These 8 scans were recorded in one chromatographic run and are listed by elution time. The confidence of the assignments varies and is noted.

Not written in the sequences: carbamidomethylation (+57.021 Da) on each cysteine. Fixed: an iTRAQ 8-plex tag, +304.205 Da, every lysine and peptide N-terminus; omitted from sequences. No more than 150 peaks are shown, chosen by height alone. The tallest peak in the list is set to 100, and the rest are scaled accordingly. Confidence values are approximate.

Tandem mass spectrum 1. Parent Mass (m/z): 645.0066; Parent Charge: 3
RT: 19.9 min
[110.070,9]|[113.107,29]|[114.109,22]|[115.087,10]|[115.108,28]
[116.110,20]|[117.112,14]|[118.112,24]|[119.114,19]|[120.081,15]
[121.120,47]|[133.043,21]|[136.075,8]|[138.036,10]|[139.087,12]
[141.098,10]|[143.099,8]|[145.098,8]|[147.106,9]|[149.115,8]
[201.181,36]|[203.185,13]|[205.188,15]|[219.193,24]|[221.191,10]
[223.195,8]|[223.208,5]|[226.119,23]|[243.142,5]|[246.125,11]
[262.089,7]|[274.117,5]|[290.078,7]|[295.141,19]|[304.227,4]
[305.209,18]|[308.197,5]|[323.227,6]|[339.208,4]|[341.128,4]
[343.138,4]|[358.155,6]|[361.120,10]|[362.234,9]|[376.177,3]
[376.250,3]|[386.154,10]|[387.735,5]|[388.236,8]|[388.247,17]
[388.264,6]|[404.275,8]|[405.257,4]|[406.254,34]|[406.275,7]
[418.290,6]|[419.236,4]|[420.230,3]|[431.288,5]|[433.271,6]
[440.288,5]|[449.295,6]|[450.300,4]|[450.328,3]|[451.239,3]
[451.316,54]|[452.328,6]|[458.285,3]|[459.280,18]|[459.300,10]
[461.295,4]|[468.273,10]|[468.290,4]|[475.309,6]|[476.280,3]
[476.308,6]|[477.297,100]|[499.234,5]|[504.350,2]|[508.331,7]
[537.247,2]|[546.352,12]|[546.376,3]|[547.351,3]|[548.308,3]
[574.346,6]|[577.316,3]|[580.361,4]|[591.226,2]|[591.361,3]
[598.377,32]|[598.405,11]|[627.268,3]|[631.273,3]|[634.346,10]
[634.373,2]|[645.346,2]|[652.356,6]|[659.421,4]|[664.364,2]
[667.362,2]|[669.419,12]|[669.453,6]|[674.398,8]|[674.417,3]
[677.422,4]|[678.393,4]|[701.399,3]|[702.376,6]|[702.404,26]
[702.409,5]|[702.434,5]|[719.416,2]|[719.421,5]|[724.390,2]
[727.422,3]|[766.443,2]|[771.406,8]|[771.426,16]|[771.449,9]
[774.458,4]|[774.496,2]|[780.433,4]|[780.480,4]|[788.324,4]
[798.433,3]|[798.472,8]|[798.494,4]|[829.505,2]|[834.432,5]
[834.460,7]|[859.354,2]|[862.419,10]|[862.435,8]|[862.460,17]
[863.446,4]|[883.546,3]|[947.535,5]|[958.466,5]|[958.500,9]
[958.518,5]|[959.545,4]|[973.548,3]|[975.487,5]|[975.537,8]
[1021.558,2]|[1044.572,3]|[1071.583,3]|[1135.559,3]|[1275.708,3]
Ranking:
  TAPQCLCEAFK - very high, 99%
Formula: C70[13C]14H137N21[15N]2O24S2
Calculated mass: 1932.0059 Da
Backbone bonds with an ion: 10 of 10
Peak identities:
451.316	y1 +K
598.377	y2 +F
669.419	y3 +A
798.472	y4 +E
958.500	y5 +C
1071.583	y6 +L
406.254	b1 +T
477.297	b2 +A
574.346	b3 +P
702.409	b4 +Q
862.435	b5 +C
975.537	b6 +L
1135.559	b7 +C
459.280	b2-H2O
449.295	a2
546.352	a3
499.234	PQCL internal
133.043	immonium C(cam)
305.209	intact tag
113.107	tag reporter
114.109	tag reporter
115.108	tag reporter
116.110	tag reporter
117.112	tag reporter
118.112	tag reporter
119.114	tag reporter
121.120	tag reporter
547.351	a3 13C
863.446	b5 13C

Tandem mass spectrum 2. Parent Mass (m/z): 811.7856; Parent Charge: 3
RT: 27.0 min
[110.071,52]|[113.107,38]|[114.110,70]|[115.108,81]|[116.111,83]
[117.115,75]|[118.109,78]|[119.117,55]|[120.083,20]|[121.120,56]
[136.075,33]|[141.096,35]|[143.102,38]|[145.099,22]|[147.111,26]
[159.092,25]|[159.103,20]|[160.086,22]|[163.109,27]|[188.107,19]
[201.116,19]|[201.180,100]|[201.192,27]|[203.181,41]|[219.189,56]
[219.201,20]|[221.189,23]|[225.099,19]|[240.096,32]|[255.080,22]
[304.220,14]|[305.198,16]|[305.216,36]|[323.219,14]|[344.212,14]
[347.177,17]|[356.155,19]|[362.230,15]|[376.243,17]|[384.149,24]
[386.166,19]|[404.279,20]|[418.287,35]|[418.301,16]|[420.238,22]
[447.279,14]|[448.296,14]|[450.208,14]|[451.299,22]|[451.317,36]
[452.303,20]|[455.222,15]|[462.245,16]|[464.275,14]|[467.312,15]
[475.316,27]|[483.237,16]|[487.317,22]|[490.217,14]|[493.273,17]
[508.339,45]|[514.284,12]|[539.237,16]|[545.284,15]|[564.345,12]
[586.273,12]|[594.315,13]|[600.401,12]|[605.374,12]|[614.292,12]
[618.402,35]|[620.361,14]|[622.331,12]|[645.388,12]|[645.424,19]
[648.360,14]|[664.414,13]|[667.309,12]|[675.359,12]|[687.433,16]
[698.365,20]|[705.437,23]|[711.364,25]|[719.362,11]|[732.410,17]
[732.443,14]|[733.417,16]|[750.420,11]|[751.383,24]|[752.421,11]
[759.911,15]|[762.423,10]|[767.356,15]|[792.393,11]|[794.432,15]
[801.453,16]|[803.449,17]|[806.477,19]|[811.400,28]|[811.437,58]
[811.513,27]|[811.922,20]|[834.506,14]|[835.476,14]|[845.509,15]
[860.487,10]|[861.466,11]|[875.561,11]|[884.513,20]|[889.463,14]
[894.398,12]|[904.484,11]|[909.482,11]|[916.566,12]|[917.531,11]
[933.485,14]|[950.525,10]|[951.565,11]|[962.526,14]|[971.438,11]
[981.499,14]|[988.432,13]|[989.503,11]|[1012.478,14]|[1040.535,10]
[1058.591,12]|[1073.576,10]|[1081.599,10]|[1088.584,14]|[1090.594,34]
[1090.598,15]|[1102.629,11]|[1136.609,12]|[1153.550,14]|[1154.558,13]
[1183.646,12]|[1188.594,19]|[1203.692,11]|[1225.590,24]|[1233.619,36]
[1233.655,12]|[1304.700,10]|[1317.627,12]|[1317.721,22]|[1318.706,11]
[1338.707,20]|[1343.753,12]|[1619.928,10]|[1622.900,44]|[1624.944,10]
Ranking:
  LSLSEQQLENAALSHGK - high, 90%
Formula: C91[13C]14H177N29[15N]2O34
Calculated mass: 2432.3485 Da
Backbone bonds with an ion: 11 of 16
Peak identities:
451.317	y1 +K
508.339	y2 +G
645.388	y3 +H
732.443	y4 +S
845.509	y5 +L
1343.753	y10
418.301	b1 +L
618.402	b3 +SL
705.437	b4 +S
962.526	b6 +EQ
1090.598	b7 +Q
1203.692	b8 +L
487.317	b2-H2O
600.401	b3-H2O
687.433	b4-H2O
1073.576	b7-NH3
110.071	immonium H
113.107	tag reporter
114.110	tag reporter
115.108	tag reporter
116.111	tag reporter
117.115	tag reporter
118.109	tag reporter
119.117	tag reporter
121.120	tag reporter

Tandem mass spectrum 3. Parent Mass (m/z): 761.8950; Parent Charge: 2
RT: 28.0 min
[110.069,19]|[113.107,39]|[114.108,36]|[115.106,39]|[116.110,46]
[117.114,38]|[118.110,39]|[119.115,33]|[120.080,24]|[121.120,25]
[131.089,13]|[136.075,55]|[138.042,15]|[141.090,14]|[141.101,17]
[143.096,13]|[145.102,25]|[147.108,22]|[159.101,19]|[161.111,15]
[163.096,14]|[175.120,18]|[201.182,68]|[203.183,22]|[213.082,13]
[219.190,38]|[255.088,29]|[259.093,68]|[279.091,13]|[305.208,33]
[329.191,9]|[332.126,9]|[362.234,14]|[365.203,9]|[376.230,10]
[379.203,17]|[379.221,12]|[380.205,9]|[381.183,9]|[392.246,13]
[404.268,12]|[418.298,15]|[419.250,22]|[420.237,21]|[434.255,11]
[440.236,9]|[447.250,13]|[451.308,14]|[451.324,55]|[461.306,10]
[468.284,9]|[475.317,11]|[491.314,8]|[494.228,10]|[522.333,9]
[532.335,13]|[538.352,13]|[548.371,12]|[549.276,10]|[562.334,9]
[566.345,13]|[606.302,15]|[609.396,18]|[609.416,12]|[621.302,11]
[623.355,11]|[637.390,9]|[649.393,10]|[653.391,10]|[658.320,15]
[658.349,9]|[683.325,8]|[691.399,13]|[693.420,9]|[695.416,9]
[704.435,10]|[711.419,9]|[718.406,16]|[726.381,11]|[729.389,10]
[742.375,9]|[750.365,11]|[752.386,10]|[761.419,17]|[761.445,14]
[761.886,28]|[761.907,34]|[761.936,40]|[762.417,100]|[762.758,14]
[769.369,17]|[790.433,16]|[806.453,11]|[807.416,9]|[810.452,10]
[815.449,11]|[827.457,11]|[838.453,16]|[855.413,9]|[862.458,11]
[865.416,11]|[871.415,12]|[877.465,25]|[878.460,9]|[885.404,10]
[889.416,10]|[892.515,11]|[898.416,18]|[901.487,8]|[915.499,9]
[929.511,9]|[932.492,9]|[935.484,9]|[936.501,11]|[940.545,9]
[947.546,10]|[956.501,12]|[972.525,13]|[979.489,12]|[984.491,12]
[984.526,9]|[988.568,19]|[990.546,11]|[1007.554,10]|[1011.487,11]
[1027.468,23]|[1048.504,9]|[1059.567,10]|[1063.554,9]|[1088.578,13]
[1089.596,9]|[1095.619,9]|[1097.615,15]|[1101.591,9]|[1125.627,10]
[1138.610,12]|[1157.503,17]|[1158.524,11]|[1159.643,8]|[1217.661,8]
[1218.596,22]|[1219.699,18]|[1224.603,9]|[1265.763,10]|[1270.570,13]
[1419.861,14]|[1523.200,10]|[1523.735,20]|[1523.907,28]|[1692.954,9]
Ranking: not identified

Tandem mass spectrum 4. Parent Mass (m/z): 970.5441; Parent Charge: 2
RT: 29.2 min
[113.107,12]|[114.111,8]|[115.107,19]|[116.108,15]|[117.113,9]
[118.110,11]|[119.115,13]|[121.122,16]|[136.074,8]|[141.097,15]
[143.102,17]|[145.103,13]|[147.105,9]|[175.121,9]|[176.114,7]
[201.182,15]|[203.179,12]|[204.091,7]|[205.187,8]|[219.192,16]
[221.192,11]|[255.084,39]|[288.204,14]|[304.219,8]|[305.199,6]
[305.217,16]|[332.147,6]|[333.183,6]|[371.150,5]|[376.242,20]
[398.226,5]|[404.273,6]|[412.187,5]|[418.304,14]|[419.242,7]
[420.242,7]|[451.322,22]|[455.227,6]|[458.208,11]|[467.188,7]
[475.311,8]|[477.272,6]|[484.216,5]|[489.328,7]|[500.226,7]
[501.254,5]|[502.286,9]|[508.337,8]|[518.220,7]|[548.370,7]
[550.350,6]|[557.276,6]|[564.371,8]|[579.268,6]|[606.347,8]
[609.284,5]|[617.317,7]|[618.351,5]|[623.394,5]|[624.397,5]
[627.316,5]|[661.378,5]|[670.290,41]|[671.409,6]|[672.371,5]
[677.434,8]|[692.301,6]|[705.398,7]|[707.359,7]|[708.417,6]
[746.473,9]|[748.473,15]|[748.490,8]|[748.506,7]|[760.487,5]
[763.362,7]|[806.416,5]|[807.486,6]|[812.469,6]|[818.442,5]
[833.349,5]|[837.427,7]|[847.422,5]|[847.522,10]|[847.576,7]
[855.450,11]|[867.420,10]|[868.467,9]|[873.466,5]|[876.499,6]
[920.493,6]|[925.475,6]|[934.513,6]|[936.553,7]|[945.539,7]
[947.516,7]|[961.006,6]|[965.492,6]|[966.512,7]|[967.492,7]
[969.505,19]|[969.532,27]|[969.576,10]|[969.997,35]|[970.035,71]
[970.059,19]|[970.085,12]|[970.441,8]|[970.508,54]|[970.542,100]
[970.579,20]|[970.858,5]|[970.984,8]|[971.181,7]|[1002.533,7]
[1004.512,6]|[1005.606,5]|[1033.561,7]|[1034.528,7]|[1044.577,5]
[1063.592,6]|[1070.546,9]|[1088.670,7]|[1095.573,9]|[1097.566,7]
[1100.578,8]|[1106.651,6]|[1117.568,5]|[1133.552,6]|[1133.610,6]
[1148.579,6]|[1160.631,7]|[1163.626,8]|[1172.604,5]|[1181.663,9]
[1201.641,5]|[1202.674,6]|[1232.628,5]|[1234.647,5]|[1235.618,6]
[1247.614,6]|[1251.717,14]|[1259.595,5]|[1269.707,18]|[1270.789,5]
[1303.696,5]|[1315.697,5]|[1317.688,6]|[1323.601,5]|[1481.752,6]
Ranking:
  AVMQAAQEVAEGK - high, 90%
Formula: C69[13C]14H142N22[15N]2O26S
Calculated mass: 1939.0658 Da
Backbone bonds with an ion: 9 of 12
Peak identities:
451.322	y1 +K
508.337	y2 +G
708.417	y4 +AE
807.486	y5 +V
376.242	b1 +A
475.311	b2 +V
606.347	b3 +M
876.499	b6 +QAA
1133.610	b8 +QE
1303.696	b10 +VA
1317.688	y10-NH3
970.542	p++
113.107	tag reporter
114.111	tag reporter
115.107	tag reporter
116.108	tag reporter
117.113	tag reporter
118.110	tag reporter
119.115	tag reporter
121.122	tag reporter

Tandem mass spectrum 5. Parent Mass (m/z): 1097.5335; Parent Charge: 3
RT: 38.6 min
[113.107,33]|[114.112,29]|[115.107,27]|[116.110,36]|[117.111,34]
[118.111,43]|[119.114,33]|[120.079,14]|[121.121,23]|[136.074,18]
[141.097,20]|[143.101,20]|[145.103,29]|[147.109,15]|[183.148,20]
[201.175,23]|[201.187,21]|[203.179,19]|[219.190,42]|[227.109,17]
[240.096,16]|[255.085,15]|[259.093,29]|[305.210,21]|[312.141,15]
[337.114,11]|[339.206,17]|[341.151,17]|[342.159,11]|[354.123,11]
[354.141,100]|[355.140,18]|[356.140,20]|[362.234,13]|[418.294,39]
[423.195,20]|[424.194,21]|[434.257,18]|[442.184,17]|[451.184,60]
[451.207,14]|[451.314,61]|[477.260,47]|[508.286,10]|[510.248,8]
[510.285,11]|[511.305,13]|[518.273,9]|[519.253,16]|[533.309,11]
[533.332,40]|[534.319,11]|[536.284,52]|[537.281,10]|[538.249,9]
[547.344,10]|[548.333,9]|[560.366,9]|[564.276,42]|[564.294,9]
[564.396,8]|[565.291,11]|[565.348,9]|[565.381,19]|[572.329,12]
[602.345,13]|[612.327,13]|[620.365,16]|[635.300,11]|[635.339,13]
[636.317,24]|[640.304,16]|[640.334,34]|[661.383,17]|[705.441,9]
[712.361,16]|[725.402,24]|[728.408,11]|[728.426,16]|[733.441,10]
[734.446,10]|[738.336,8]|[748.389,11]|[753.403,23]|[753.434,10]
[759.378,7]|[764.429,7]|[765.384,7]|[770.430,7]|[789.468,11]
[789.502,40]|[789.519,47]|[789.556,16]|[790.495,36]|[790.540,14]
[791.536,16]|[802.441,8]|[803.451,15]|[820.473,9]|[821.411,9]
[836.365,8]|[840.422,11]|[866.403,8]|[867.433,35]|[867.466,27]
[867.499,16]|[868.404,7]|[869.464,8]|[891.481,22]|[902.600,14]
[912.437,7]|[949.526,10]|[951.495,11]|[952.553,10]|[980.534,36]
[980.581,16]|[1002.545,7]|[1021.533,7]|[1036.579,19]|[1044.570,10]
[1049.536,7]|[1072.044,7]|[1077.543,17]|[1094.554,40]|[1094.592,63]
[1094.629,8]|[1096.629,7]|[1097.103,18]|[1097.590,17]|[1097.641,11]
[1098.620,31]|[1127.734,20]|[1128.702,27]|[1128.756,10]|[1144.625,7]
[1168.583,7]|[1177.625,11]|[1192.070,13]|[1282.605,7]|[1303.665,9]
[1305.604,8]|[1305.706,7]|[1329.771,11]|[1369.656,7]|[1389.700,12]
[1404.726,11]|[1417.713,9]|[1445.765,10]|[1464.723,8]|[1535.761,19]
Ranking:
  GDYLNINPENTLCLSDM(+15.99)EYYNK - very high, 99%
Formula: C129[13C]14H220N34[15N]2O48S2
Calculated mass: 3289.5733 Da
Backbone bonds with an ion: 12 of 21
Peak identities:
451.314	y1 +K
728.426	y3 +YN
891.481	y4 +Y
1282.605	y7 +DM(+15.99)E
362.234	b1 +G
477.260	b2 +D
640.334	b3 +Y
753.403	b4 +L
867.466	b5 +N
980.534	b6 +I
1094.592	b7 +N
1535.761	b11
548.333	y2-NH3
1464.723	y9-H2O
1077.543	b7-NH3
1303.665	b9-NH3
1417.713	b10-NH3
612.327	a3
136.074	immonium Y
305.210	intact tag
113.107	tag reporter
114.112	tag reporter
115.107	tag reporter
116.110	tag reporter
117.111	tag reporter
118.111	tag reporter
119.114	tag reporter
121.121	tag reporter

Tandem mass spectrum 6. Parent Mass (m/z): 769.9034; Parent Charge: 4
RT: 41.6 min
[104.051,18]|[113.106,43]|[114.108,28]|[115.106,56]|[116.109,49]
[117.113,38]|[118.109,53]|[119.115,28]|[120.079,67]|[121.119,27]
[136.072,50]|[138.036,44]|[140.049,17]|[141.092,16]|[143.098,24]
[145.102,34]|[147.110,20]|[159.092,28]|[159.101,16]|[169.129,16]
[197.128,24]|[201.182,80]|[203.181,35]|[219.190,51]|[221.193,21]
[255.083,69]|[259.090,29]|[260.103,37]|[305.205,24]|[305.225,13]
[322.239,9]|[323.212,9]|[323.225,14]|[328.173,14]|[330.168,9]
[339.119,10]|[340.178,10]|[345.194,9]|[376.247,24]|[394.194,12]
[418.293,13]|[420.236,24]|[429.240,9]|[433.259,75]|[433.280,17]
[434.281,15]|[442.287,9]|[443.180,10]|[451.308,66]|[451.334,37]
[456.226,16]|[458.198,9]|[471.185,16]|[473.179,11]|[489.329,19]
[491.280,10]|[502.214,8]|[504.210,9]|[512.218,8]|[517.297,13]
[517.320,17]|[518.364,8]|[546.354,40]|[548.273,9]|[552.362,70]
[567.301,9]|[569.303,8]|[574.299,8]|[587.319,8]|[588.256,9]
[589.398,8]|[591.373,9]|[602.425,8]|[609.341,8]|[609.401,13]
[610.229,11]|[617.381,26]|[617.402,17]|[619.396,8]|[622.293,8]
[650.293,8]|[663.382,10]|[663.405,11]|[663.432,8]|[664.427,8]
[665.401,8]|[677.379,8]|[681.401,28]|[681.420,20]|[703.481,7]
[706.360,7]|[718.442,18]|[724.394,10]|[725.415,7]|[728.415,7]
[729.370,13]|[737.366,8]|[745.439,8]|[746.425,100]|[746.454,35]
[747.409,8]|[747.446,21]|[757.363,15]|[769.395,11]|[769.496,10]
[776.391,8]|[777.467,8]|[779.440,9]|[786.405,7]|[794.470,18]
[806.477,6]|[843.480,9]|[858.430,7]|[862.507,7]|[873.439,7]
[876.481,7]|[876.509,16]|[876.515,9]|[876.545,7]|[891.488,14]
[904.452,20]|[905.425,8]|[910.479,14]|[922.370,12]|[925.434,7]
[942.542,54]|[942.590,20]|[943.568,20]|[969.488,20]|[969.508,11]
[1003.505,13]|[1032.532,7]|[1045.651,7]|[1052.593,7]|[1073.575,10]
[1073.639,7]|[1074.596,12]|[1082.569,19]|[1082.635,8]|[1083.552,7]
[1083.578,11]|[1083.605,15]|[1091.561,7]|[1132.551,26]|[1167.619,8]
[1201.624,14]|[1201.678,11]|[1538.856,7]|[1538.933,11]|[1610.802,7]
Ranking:
  QIAEPVMQLYTETTDGSNIETK - high, 90%
Formula: C119[13C]14H218N32[15N]2O46S
Calculated mass: 3075.5896 Da
Backbone bonds with an ion: 14 of 21
Protein match: alpha,alpha-trehalose-phosphate synthase (UDP-forming) (DS421_19g672170, A0A6B9VFY2)
Peak identities:
451.308	y1 +K
552.362	y2 +T
681.401	y3 +E
794.470	y4 +I
1052.593	y7 +GSN
1167.619	y8 +D
433.259	b1 +Q
546.354	b2 +I
617.402	b3 +A
746.425	b4 +E
843.480	b5 +P
942.542	b6 +V
1073.575	b7 +M
1201.678	b8 +Q
663.405	y3-H2O
777.467	y4-NH3
891.488	y5-NH3
728.415	b4-H2O
518.364	a2
589.398	a3
104.051	immonium M
136.072	immonium Y
113.106	tag reporter
114.108	tag reporter
115.106	tag reporter
116.109	tag reporter
117.113	tag reporter
118.109	tag reporter
119.115	tag reporter
121.119	tag reporter

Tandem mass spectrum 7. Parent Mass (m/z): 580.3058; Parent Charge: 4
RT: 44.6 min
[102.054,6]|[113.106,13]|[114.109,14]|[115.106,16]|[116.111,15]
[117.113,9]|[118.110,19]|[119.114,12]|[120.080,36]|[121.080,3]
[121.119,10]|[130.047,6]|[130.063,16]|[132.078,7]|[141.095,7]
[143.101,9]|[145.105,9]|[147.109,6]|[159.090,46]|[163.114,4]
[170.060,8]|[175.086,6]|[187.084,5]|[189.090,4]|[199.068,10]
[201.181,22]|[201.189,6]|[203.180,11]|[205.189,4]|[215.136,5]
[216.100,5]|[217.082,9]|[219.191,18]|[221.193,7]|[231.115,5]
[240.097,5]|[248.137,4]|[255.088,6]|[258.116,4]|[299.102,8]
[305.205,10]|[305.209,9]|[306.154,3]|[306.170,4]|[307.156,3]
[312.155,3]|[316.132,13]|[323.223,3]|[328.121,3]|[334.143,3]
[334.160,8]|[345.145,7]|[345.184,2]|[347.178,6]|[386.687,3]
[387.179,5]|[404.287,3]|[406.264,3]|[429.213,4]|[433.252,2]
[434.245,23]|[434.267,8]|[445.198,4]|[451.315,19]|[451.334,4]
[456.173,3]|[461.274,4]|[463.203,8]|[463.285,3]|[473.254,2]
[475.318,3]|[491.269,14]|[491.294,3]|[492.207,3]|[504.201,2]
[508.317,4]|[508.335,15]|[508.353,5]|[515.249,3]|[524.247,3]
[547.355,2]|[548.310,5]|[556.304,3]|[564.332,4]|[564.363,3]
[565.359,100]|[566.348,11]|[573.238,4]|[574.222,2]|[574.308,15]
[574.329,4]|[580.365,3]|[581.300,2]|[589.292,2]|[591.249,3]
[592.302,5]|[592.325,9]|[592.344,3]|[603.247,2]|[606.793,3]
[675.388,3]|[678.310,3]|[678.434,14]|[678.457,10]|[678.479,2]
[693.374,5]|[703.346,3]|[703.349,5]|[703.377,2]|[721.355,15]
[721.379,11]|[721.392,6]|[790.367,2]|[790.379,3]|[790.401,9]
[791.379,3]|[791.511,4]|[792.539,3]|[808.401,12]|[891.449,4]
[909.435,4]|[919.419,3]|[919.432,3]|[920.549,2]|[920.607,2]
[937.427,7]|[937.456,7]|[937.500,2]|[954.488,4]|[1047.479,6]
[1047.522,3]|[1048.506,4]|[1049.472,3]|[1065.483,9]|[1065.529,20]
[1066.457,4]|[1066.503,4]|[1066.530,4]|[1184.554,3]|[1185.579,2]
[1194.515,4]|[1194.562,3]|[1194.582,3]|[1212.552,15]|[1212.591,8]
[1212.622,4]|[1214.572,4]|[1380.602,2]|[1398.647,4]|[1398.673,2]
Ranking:
  EGTESEQFWELLGGK - very high, 99%
Formula: C90[13C]14H160N24[15N]2O33
Calculated mass: 2317.2052 Da
Backbone bonds with an ion: 14 of 14
Protein match: HP domain-containing protein (Ahy_A04g020442, A0A445DHP5)
Peak identities:
451.315	y1 +K
508.335	y2 +G
565.359	y3 +G
678.434	y4 +L
791.511	y5 +L
920.549	y6 +E
434.245	b1 +E
491.269	b2 +G
592.325	b3 +T
721.379	b4 +E
808.401	b5 +S
937.427	b6 +E
1065.483	b7 +Q
1212.552	b8 +F
1398.647	b9 +W
473.254	b2-H2O
574.308	b3-H2O
703.349	b4-H2O
790.401	b5-H2O
919.419	b6-H2O
1047.479	b7-H2O
1194.562	b8-H2O
1380.602	b9-H2O
406.264	a1
463.285	a2
564.332	a3
909.435	a6
429.213	WEL internal
492.207	SEQF internal
591.249	EQFW internal
102.054	immonium E
159.090	immonium W
305.209	intact tag
113.106	tag reporter
114.109	tag reporter
115.106	tag reporter
116.111	tag reporter
117.113	tag reporter
118.110	tag reporter
119.114	tag reporter
121.119	tag reporter

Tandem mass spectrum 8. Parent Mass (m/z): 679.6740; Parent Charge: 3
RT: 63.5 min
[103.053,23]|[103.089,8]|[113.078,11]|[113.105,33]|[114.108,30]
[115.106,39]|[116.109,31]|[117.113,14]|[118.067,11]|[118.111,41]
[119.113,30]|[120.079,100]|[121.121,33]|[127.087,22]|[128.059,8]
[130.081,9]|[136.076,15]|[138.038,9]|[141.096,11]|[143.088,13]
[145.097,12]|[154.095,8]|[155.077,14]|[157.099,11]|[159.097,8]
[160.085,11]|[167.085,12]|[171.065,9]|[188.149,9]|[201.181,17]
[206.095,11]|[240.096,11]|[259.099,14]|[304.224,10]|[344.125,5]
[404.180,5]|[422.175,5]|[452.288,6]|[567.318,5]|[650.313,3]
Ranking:
  FDTATILQAMETAFSS - low, 60%
Peak identities:
452.288	b1 +F
567.318	b2 +D
113.105	tag reporter
114.108	tag reporter
115.106	tag reporter
116.109	tag reporter
117.113	tag reporter
118.111	tag reporter
119.113	tag reporter
121.121	tag reporter

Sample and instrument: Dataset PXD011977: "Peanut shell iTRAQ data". The sample was obtained from Arachis hypogaea. Proteomic identification and quantitation of peanut shells under different treatment conditions. Samples were iTRAQ-labelled, pooled into two multiplexed sets, and each set was separated into high-pH reversed-phase fractions analysed by LC-MS/MS. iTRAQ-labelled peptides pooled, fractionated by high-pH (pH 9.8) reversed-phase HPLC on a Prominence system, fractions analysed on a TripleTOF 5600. Conditions of this sample: run type: fraction series; material: shell; extract: high-pH reversed-phase peptide fraction; itraq channels: mixed treatment conditions. enzyme=trypsin. Measured on TripleTOF 5600.